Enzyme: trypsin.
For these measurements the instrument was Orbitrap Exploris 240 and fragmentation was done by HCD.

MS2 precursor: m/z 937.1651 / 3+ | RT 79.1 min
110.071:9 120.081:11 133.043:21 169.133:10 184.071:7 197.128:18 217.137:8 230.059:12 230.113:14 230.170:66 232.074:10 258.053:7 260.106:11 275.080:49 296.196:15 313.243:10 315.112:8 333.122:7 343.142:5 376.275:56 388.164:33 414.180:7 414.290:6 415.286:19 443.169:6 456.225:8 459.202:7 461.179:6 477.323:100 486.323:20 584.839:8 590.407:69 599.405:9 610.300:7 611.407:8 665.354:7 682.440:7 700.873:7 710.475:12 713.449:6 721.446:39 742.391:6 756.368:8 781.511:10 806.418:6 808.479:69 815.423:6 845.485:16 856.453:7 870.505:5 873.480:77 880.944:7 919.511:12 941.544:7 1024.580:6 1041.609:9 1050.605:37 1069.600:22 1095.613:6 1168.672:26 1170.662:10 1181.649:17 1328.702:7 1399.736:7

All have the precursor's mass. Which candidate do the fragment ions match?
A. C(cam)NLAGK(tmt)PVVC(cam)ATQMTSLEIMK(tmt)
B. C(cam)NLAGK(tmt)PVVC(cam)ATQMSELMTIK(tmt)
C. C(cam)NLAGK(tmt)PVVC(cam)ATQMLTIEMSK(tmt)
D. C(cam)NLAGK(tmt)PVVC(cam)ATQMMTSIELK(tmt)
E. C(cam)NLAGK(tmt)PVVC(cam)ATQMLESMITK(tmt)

Answer: E

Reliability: 99%
What each peak is: 477.323 y2 | 873.480 b6 | 808.479 y5 | 590.407 y3 | 230.170 cleaved tag | 376.275 y1 | 275.080 b2 | 721.446 y4 | 1050.605 y7 | 388.164 b3 | 1168.672 b9 | 1069.600 b8 | 133.043 a1 | 486.323 internal-AGK(tmt) | 415.286 internal-GK(tmt) | 197.128 internal-PV | 1181.649 y8 | 845.485 a6 | 296.196 internal-PVV | 230.113 internal-TQ | 919.511 y6-H2O | 260.106 internal-VC(cam) | 169.133 internal-PV-CO | 232.074 internal-C(cam)A | 1041.609 a8 | 599.405 internal-LAGK(tmt) | 456.225 internal-PVVC(cam) | 611.407 internal-GK(tmt)PV | 584.839 b9 2+ | 315.112 internal-C(cam)AT-H2O | 258.053 b2-NH3 | 856.453 b6-NH3 | 333.122 internal-C(cam)AT | 1328.702 b10 | 1399.736 b11 | 459.202 b4 | 461.179 internal-C(cam)ATQ | 806.418 b13-NH3 2+